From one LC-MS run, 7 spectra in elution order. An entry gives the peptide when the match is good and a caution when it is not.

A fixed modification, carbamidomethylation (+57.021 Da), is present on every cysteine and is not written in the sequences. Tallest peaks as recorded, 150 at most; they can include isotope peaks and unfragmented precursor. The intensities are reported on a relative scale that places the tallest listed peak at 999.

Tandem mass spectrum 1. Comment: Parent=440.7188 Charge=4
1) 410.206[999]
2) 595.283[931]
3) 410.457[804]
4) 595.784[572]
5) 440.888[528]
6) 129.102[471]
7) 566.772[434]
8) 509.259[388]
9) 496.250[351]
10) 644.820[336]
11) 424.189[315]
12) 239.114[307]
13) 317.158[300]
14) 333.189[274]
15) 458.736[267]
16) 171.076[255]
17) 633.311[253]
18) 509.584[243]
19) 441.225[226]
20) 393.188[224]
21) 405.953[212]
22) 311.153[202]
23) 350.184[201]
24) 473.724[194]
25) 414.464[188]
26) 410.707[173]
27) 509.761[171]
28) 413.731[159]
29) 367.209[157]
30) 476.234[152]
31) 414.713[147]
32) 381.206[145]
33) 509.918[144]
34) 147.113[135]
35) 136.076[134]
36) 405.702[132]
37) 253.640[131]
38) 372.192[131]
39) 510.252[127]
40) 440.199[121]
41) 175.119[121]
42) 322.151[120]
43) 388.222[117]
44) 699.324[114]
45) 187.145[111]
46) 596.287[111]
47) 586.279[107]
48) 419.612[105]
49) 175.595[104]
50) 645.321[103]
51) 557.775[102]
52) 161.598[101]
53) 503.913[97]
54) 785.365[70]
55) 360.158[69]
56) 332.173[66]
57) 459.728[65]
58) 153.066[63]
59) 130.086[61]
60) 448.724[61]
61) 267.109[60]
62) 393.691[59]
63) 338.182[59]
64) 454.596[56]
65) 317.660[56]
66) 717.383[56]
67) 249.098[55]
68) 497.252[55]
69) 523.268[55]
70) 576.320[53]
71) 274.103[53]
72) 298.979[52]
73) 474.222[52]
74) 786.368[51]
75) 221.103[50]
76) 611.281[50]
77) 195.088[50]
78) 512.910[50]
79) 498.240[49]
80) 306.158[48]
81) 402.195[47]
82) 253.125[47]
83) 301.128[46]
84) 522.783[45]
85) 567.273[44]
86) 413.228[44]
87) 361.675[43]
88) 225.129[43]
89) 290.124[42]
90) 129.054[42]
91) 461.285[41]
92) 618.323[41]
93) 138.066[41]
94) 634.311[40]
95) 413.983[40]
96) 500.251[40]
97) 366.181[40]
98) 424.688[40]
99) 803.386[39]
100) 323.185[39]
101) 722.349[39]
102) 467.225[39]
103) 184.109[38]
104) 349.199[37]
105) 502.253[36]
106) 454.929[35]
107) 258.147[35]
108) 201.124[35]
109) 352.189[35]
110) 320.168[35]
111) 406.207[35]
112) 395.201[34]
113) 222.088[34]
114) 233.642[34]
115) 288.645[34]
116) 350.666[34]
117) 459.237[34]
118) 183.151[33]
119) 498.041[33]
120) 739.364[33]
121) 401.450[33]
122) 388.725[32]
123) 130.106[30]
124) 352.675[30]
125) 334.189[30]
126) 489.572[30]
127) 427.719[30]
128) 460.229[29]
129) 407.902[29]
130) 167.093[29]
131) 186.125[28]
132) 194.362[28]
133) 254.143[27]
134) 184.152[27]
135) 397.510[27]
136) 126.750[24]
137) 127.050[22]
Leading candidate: no reliable match
Measured neutral mass: 1758.846 Da

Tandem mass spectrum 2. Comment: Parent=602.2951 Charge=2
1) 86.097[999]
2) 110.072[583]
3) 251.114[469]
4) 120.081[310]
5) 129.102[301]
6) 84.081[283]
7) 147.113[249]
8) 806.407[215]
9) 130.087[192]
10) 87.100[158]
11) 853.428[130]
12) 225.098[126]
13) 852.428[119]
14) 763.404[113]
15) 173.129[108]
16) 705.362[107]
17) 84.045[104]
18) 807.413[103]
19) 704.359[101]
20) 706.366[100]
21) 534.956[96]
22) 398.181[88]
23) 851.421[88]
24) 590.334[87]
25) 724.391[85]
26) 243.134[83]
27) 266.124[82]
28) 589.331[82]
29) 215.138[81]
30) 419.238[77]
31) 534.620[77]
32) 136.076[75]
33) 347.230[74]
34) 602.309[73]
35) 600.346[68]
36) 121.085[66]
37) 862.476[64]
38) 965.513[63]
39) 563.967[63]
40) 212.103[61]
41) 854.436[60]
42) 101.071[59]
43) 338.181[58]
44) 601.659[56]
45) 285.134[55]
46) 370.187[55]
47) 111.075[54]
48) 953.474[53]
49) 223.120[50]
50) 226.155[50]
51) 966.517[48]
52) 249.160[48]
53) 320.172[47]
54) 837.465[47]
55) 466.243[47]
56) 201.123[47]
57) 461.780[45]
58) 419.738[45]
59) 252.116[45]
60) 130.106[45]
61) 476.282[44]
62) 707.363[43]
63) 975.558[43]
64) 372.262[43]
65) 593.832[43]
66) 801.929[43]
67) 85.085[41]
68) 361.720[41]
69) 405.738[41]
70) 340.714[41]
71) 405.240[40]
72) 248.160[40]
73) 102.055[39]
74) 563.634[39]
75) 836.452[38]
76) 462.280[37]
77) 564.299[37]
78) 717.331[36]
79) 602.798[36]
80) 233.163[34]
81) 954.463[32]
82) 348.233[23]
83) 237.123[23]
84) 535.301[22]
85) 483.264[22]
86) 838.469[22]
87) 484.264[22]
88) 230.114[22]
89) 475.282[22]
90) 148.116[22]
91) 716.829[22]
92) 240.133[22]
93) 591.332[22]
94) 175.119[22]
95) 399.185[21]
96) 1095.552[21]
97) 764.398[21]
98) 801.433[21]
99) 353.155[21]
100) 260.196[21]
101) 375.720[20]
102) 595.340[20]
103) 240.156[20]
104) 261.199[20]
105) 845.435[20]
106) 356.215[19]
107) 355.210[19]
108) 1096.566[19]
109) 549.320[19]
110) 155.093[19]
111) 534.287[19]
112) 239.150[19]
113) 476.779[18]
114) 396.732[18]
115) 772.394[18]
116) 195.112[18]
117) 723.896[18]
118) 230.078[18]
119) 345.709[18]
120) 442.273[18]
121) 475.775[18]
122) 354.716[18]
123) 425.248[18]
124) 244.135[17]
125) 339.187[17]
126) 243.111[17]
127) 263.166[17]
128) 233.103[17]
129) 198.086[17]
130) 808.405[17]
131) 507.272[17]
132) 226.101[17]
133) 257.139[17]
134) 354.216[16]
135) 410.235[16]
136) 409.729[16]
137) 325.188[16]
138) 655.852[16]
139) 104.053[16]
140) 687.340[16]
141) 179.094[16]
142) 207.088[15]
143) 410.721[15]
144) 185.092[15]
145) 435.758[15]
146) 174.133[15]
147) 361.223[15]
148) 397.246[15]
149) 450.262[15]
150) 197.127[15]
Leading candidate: no confident match
Measured neutral mass: 1202.576 Da

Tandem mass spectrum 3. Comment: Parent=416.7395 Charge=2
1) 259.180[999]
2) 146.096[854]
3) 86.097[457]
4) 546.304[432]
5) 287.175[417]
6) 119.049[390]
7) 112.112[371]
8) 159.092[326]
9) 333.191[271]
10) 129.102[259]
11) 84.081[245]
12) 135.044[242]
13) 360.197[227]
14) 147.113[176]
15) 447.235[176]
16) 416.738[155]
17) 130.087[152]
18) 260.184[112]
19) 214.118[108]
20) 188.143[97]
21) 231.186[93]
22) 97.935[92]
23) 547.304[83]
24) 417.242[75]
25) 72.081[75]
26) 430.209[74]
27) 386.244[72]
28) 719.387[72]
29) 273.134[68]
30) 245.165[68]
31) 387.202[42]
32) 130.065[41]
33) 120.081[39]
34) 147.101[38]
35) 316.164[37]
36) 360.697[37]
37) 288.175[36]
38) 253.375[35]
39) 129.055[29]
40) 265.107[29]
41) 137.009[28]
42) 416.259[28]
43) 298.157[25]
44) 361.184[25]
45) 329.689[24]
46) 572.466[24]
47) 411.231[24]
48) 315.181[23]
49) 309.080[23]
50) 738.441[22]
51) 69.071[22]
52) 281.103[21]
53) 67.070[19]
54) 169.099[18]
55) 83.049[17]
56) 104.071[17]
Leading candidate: unidentified
Measured neutral mass: 831.464 Da

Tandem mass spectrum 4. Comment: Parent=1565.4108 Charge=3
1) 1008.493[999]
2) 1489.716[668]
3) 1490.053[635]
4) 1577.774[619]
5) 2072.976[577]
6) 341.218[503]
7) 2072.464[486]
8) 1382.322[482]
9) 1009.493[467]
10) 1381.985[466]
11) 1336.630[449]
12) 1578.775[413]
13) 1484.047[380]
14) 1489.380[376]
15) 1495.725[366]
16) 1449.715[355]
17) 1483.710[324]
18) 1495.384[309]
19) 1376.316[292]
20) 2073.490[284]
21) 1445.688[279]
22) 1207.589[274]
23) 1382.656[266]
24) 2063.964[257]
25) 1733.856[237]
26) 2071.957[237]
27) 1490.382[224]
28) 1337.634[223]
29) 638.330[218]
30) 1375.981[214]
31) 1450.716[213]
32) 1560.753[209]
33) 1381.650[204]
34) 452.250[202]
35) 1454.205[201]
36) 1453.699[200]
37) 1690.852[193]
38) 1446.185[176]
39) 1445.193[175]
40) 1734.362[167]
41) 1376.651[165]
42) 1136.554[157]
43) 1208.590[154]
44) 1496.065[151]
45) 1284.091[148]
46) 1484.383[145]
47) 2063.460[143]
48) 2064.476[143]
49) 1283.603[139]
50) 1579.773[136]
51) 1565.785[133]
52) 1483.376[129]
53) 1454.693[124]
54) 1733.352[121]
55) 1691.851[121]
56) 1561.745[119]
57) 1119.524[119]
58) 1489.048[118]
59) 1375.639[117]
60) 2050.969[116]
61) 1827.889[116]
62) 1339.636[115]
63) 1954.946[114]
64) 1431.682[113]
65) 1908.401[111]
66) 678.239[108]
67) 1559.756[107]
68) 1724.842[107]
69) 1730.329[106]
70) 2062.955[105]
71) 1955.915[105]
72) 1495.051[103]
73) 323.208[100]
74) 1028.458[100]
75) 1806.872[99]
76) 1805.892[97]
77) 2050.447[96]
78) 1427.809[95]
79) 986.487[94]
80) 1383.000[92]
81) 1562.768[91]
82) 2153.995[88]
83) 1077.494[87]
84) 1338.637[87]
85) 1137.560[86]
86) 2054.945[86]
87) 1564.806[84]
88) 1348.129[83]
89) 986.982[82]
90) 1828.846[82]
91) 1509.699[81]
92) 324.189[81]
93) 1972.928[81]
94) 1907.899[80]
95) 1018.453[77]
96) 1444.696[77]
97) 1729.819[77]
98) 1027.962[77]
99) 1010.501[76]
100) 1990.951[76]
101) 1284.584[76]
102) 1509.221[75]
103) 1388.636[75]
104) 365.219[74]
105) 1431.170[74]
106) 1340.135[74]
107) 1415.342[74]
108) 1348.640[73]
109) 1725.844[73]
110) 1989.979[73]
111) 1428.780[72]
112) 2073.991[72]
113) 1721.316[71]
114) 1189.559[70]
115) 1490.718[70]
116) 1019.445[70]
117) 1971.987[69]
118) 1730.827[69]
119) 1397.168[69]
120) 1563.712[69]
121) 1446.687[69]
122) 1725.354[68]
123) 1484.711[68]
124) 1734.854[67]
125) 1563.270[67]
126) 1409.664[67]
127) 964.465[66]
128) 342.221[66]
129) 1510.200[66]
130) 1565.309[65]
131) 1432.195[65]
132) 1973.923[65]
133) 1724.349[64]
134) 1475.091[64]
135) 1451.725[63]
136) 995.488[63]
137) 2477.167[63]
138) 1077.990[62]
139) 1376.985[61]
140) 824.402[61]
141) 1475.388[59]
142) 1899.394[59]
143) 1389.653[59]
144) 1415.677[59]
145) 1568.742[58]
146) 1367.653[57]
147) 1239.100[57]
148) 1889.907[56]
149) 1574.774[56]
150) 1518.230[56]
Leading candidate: unknown
Measured neutral mass: 4693.211 Da

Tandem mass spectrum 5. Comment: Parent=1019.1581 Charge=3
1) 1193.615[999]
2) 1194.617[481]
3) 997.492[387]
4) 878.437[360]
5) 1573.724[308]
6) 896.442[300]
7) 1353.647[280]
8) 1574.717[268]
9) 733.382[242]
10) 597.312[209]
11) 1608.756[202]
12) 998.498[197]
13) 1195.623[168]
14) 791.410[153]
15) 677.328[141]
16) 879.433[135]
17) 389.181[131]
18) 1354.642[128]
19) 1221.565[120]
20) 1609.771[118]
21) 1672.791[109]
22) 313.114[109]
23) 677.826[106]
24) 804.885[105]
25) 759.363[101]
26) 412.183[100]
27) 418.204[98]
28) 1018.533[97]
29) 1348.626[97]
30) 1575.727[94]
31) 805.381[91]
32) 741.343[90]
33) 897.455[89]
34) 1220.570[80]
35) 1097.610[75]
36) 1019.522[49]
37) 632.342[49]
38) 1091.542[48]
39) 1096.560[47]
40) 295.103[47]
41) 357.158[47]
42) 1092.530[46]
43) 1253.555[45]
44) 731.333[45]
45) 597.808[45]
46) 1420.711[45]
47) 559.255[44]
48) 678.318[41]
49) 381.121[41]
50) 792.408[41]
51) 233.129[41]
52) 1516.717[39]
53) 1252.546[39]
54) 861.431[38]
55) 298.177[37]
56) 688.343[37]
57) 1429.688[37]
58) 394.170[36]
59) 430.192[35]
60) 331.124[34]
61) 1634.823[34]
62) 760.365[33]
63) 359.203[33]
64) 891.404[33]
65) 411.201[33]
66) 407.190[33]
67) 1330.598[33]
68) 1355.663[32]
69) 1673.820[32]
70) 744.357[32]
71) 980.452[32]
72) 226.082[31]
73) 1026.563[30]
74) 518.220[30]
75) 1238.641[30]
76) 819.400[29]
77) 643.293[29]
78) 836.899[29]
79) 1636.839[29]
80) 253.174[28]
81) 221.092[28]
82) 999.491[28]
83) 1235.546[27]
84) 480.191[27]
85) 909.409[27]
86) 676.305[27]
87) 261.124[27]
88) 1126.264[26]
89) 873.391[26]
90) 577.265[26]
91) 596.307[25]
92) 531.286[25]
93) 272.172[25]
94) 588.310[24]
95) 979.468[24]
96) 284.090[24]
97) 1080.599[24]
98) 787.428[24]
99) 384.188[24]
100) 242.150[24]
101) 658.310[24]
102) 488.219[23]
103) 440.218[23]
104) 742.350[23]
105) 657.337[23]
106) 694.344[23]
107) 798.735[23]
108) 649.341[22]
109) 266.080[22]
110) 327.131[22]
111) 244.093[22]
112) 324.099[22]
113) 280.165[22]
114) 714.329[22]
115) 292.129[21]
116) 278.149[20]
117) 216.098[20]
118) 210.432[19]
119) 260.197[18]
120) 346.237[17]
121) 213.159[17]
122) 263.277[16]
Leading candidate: QWLYLDCIELLPYQENVSPTSFSPR - 0.90
Elemental formula: C140H207N33O42S | Monoisotopic mass: 3054.4797 Da | Bond coverage: 13 of 24 | From protein: E1 ubiquitin-activating enzyme (NEMVEDRAFT_v1g168765, A7SBV9) | Position in protein: 370-394 | Species: Nematostella vectensis | Measured neutral mass: 3054.452 Da
Interpreted peaks: 272.172 y2 | 359.203 y3 | 389.181 internal PYQ | 411.201 b3-17 | 430.192 internal ENVS | 518.220 internal PYQE | 677.328 y6-17 | 694.344 y6 | 731.333 internal PYQENV | 791.410 y7 | 792.408 y7 isotope | 804.885 y14^2+ | 805.381 y14^2+ isotope | 819.400 b6 | 861.431 y15^2+ | 878.437 y8 | 1091.542 y10 | 1092.530 b8 | 1220.570 y11 | 1221.565 b9 | 1348.626 y12 | 1608.756 y14 | 1609.771 y14 isotope

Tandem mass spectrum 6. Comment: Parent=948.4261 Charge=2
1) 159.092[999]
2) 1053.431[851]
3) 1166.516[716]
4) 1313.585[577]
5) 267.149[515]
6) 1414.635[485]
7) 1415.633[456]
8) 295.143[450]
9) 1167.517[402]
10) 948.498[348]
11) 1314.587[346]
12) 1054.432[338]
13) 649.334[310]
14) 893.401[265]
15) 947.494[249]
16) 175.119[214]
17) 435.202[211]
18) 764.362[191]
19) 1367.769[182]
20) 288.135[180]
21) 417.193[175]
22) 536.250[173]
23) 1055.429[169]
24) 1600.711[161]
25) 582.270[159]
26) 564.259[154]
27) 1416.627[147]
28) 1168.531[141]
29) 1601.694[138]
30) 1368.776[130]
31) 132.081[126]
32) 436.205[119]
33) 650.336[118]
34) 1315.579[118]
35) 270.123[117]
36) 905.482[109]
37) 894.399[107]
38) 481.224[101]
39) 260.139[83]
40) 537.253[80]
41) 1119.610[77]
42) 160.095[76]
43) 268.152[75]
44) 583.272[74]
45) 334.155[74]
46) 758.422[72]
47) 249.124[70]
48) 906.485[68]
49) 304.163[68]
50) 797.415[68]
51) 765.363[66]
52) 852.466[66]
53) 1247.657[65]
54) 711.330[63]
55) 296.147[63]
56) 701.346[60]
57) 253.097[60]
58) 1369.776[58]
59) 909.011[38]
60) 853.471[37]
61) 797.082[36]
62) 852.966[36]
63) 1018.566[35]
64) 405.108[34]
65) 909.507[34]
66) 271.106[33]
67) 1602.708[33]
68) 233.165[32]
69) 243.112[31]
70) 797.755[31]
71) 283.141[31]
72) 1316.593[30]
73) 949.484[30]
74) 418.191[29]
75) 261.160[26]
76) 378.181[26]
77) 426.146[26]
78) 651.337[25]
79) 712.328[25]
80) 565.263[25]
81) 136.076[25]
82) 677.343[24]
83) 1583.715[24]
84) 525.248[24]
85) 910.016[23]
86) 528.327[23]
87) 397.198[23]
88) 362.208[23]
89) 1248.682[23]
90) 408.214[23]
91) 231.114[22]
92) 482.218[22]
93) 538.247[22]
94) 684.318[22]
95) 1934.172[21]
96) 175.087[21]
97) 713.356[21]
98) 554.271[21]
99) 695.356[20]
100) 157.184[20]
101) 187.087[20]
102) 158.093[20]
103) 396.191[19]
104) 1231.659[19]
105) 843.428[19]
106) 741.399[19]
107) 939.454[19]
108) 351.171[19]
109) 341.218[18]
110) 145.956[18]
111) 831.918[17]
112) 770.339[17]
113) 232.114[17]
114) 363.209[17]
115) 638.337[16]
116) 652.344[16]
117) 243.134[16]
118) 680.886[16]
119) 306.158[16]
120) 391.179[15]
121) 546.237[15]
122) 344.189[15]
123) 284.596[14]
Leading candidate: unassigned
Measured neutral mass: 1894.838 Da

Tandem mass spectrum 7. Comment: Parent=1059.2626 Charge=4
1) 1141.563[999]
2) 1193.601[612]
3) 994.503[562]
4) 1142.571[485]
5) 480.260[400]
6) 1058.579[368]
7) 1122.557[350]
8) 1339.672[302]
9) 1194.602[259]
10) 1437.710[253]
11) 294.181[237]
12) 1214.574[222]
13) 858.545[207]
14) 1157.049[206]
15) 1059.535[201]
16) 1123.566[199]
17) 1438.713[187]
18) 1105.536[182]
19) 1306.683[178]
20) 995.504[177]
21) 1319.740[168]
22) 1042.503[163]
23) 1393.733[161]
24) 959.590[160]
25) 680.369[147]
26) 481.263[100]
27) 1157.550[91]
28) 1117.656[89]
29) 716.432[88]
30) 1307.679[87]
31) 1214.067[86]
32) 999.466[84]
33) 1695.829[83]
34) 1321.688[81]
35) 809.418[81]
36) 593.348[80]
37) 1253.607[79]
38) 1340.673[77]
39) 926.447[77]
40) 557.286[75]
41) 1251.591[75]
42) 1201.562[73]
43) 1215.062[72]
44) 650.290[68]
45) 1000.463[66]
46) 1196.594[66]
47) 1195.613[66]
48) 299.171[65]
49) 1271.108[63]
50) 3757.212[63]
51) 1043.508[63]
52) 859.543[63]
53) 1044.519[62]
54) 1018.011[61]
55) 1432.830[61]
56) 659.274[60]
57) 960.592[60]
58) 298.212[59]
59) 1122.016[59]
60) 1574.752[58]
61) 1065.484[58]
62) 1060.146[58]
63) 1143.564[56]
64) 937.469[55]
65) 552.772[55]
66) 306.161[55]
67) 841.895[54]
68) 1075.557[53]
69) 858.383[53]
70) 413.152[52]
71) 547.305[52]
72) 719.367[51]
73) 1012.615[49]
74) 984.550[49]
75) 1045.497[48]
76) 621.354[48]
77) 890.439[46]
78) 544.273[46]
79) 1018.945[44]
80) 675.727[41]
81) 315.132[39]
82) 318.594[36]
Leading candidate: DSVYAQLHQVPTPDMSVEMLNALGSIMLAQGQESIWFK - 0.90
Elemental formula: C188H293N47O58S3 | Monoisotopic mass: 4233.0585 Da | Bond coverage: 17 of 37 | From protein: BRO1 domain-containing protein (NEMVEDRAFT_v1g181204, A7RRP2) | Position in protein: 162-199 | Species: Nematostella vectensis | Measured neutral mass: 4233.021 Da
Interpreted peaks: 294.181 y2 | 299.171 internal LNA | 315.132 internal GQE | 480.260 y3 | 481.263 y3 isotope | 552.772 y9-18^2+ | 593.348 y4 | 659.274 internal PDMSVE | 680.369 y5 | 719.367 y12^2+ | 809.418 y6 | 841.895 b15^2+ | 926.447 b17-17^2+ | 937.469 y7 | 994.503 y8 | 995.504 y8 isotope | 999.466 b18^2+ | 1042.503 b9 | 1043.508 b9 isotope | 1044.519 b9 2nd isotope | 1105.536 y9-17 | 1122.557 y9 | 1123.566 y9 isotope | 1141.563 b10 | 1142.571 b10 isotope | 1193.601 y10 | 1194.602 y10 isotope | 1195.613 y10 2nd isotope | 1214.067 b22^2+ | 1214.574 b22^2+ isotope | 1306.683 y11 | 1307.679 y11 isotope | 1339.672 b12 | 1340.673 b12 isotope | 1437.710 y12 | 1438.713 y12 isotope

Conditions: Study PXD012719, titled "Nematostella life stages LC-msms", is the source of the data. The sample material stems from Nematostella vectensis. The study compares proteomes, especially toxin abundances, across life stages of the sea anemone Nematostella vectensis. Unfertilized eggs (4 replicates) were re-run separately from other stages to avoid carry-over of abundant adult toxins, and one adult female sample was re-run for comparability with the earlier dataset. Peptides were generated by digestion with trypsin. Acquired on Q Exactive with HCD.